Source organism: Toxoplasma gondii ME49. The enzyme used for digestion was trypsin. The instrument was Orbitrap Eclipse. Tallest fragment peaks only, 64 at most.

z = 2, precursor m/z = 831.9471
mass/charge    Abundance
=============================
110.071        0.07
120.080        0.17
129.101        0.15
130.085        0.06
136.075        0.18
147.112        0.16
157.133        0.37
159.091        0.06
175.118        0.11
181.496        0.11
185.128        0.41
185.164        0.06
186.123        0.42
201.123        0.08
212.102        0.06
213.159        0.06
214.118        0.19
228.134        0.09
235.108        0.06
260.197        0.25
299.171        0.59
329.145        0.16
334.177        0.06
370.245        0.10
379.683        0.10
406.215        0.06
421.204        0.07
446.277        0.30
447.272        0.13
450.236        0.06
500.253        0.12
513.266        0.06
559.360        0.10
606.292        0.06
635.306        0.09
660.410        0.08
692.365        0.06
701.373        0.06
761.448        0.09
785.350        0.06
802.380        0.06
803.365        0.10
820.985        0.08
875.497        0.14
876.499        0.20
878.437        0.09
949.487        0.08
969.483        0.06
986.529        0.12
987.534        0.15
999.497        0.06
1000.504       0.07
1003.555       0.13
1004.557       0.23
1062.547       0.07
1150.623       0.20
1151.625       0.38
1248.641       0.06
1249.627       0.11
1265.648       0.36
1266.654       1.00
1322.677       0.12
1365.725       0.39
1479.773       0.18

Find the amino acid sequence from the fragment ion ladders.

Neutral precursor mass: 1661.880 Da, from m/z 831.9471 at charge 2+.

y ladder as read from the C-terminus, with water plus a proton (19.018) as the base:
y1 147.112: +128.094 = K
y2 260.197: +113.085 = L/I
y3 446.277: +186.080 = W
y4 559.360: +113.083 = L/I
y5 660.410: +101.050 = T
y6 761.448: +101.038 = T
y7 875.497: +114.049 = N
y8 1003.555: +128.058 = Q
y9 1150.623: +147.068 = F
y10 1265.648: +115.025 = D
Subtract the last y ion from the whole peptide (MH+): 397.24 = a gap, not read here

Here is the b series, read from the N-terminus and starting from a proton (1.007):
b2 185.128: +184.121 = perhaps A + L/I (order unknown)
b3 299.171: +114.043 = N
b5 513.266: +214.095 = perhaps D + V (order unknown)

From b 299.171, y 1265.648 and the neutral mass: 99.08 = V

Together the steps give {184.121}NVDFQNTTLWLK, with each open stretch written as its mass. I and L are not distinguished.

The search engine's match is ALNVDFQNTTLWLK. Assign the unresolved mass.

AL weighs 184.121, for the gap of 184.121.
Peptide mass: 1661.878 Da (calculated).

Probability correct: 0.99
Assignments:
- y1, 147.112
- y2, 260.197
- y3, 446.277
- y4, 559.360
- y5, 660.410
- y6, 761.448
- y7, 875.497
- y8, 1003.555
- y9, 1150.623
- y10, 1265.648
- b2, 185.128
- b3, 299.171
- b5, 513.266
- y1-18, 129.101
- y1-17, 130.085
- y8-17, 986.529
- a2, 157.133
- internal NVD, 329.145
- immonium F, 120.080
- immonium W, 159.091
- y8-17 iso1, 987.534